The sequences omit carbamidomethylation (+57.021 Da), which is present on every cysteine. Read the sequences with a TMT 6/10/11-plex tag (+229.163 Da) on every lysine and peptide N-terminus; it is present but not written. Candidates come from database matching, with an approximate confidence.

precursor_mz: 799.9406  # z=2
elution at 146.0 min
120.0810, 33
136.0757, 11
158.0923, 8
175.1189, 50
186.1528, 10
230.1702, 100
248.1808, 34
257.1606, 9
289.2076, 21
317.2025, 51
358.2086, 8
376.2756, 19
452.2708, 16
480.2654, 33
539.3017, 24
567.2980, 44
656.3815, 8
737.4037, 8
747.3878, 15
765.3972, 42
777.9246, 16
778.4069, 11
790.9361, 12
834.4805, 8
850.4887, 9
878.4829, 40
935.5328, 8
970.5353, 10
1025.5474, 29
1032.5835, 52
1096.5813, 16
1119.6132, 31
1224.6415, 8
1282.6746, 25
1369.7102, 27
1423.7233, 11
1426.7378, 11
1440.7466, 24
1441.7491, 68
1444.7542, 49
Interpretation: SYSPTLFAQTVR (secure, 99%)
PTMs: only the fixed ones; Chemical formula: C70[13C]4H116N17[15N]O21; Mass error: -0.0 ppm; Bond coverage: 10 of 11; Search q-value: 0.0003; Protein match: Ubiquitin conjugation factor E4 A (UBE4A, Q14139); Protein positions: 938-949; Species: Homo sapiens; Order not fixed by the main ion series: T10-V11
Peak assignments: [(230.17, "whole tag"), (1032.58, "y9"), (317.20, "b1"), (175.12, "y1"), (567.30, "b3"), (765.40, "b5"), (878.48, "b6"), (480.27, "b2"), (120.08, "imm(F)"), (1119.61, "y10"), (1025.55, "b7"), (1282.67, "y11"), (539.30, "a3"), (289.21, "a1"), (452.27, "a2"), (1096.58, "b8"), (747.39, "b5-H2O"), (790.94, "parent-H2O^2+"), (136.08, "imm(Y)"), (257.16, "y2-NH3"), (850.49, "a6"), (158.09, "y1-NH3"), (834.48, "y7"), (737.40, "a5"), (935.53, "y8"), (358.21, "y3-NH3"), (1224.64, "b9")]

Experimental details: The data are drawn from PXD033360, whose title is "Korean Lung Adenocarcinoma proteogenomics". Sample organism: Homo sapiens. Recorded for this sample: material: lung tissue; clinical group: never-smoker lung adenocarcinoma without EGFR or ALK alteration; extract: tryptic peptides, high-pH reversed-phase fraction, global proteome; fraction: 8. Enzymatic digestion was performed using trypsin. Precursors were fragmented using HCD; instrument: Q Exactive.